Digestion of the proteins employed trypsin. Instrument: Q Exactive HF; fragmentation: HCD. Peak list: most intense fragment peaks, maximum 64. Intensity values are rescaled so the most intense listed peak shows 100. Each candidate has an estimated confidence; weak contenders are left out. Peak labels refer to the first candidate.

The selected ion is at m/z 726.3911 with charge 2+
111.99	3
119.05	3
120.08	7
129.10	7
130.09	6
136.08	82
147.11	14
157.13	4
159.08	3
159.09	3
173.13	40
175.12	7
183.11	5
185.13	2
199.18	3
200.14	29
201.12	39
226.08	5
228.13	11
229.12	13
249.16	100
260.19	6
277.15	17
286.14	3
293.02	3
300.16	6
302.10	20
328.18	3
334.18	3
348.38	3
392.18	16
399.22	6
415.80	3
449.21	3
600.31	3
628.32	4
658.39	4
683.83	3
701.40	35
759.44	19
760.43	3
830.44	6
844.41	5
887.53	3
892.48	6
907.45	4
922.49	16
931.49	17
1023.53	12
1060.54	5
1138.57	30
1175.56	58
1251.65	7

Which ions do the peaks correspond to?
147.11	y(1) +K
260.19	y(2) +I
658.39	y(6)
759.44	y(7) +T
922.49	y(8) +Y
1023.53	y(9) +T
1138.57	y(10) +D
1251.65	y(11) +I
201.12	b(2) +SL
129.10	y(1)-H2O
130.09	y(1)-NH3
183.11	b(2)-H2O
1175.56	b(11)-NH3
173.13	a(2)
200.14	int(LN-CO)
228.13	int(LN)
229.12	int(ID)
136.08	immonium Y

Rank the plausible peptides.
SLIDTYTLNNGIK - almost certain

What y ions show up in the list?
y1, y2, y6, y7, y8, y9, y10 and y11.

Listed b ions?
b2.